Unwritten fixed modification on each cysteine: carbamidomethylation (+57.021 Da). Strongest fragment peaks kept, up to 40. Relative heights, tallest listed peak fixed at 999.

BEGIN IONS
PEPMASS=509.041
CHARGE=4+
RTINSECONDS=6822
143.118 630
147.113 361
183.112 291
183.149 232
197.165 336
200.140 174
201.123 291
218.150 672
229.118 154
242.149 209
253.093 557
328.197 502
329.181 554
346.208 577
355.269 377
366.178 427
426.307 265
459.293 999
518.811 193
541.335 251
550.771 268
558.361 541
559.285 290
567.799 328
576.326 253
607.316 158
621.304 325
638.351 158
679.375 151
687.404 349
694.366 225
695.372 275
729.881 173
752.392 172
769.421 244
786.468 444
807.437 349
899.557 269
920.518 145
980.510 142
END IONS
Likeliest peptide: KIIADNNLDHIVEVIQAK, almost certain
Modified residues: none
Elemental formula: C90H153N25O28
Theoretical neutral mass: 2032.1317 Da
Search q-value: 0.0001
Source protein: Protein arginine N-methyltransferase 1 (prmt-1, Q9U2X0)
Protein positions: 102-119
Species: Caenorhabditis elegans
Observed mass: 2032.135 Da
Order not shown by the fragments: K1-I3
Fragment assignments:
y1: 147.113
y2-H2O: 200.140
y2-NH3: 201.123
y2: 218.150
int LD: 229.118
int IQ: 242.149
int DH: 253.093
y3-H2O: 328.197
y3-NH3: 329.181
y3: 346.208
b3: 355.269
int LDH: 366.178
b4: 426.307
y4: 459.293
y9++: 518.811
b5: 541.335
y5: 558.361
b10-NH3++: 559.285
b10++: 567.799
y10++: 576.326
b6-NH3: 638.351
y6: 687.404
b13-NH3++: 729.881
b7-NH3: 752.392
b7: 769.421
y7: 786.468
y8: 899.557
b9-NH3: 980.510

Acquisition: The sample was sourced from Caenorhabditis elegans. The study asks how C. elegans encodes a learned salt concentration, and seeks neuronal targets of the kinase PKC-1. Neuron-specific proteins were biotinylated by pan-neuronal TurboID and enriched with streptavidin. Total and phosphopeptide profiles were then compared between pkc-1 loss-of-function mutants and worms expressing gain-of-function pkc-1 pan-neuronally, in triplicate. The sample: material: whole animals, neuronal proteins labelled by TurboID; genotype: pkc-1(nj3) loss of function; pan-neuronal TurboID; time: young adult; extract: streptavidin-enriched proteins, total peptides. Digestion was done with trypsin. Data were collected with HCD fragmentation on Q Exactive HF.